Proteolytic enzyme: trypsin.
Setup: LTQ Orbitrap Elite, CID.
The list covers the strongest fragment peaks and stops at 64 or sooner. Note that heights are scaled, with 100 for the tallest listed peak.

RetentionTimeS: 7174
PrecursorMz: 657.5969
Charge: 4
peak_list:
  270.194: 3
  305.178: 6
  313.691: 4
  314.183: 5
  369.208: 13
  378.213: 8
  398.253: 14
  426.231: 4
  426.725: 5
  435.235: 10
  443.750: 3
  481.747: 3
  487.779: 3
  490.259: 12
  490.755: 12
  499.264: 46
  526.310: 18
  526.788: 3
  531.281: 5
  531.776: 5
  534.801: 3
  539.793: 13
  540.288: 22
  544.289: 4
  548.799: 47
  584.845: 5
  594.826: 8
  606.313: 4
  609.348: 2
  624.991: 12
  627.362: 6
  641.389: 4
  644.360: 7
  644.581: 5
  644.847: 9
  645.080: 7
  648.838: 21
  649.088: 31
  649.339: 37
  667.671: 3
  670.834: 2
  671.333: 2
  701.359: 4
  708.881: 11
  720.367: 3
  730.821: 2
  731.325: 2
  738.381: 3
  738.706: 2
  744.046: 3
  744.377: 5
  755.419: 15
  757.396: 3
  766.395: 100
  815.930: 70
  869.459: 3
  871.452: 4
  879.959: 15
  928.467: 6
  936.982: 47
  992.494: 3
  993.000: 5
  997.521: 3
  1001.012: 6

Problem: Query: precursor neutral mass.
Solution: It is 2626.358 Da, since (m/z − 1.00728) × 4 gives that value.

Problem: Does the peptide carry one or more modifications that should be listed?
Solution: No, there is none to report.

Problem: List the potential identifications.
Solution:
#1 RLQQTQNQVDEVVDIMRVNVDK	almost certain, 99%

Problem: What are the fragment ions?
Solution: 766.395 y13^2, 815.930 y14^2, 936.982 y16^2, 548.799 b9^2, 499.264 b8^2, 540.288 b9-NH3^2, 526.310 b4, 755.419 b6, 879.959 y15^2, 398.253 b3, 369.208 b6-H2O^2, 539.793 b9-H2O^2, 490.755 b8-NH3^2, 624.991 y16^3, 490.259 b8-H2O^2, 708.881 y12^2, 435.235 b7^2, 594.826 y10^2, 378.213 b6^2, 644.360 y11^2, 305.178 b5-H2O^2, 1001.012 y17^2, 928.467 y16-NH3^2, 627.362 b5, 314.183 b5^2, 426.725 b7-NH3^2, 744.377 y19^3 isotope, 993.000 y17-NH3^2 isotope, 606.313 b10^2, 701.359 y18^3, 544.289 y14^3, 871.452 y15-NH3^2, 426.231 b7-H2O^2, 997.521 b8, 992.494 y17-NH3^2, 757.396 y13-H2O^2, 720.367 b12^2, 270.194 b2, 869.459 b7, 744.046 y19^3, 487.779 y8^2, 667.671 y17^3, 609.348 b5-H2O, 671.333 b11^2 isotope, 670.834 b11^2

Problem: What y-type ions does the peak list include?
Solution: y8, y10, y11, y12, y13, y14, y15, y16, y17, y18 and y19.

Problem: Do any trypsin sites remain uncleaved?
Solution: The peptide has 2, after R1 and R17.

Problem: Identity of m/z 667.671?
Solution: The annotation at m/z 667.671 is y17^3, which stands for the last 17 residues (QNQVDEVVDIMRVNVDK), charge 3+.

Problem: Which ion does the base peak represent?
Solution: m/z 766.395 corresponds to y13^2, i.e. the last 13 residues (DEVVDIMRVNVDK), charge 2+.